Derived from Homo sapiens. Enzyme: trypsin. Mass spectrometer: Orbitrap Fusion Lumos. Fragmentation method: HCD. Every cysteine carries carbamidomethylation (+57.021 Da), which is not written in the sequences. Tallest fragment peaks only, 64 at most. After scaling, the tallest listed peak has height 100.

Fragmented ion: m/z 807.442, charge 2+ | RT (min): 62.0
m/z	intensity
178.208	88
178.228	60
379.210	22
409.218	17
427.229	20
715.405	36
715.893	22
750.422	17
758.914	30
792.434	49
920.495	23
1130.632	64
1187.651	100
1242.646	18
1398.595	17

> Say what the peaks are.
- y3, 379.210
- b3-H2O, 409.218
- b3, 427.229
- y12^2, 715.405
- y13^2, 758.914
- y7, 792.434
- y8, 920.495
- y10, 1130.632
- y11, 1187.651

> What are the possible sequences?
PSK[GG]GPLQSVQVFGR
Posterior probability: 0.99

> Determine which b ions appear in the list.
b3.

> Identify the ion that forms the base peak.
The ion y11 accounts for m/z 1187.651: the last 11 residues (GPLQSVQVFGR), charge 1+.

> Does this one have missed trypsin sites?
Zero missed sites.

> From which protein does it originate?
Small ribosomal subunit protein uS9 (RPS16, P62249), residues 2 to 15.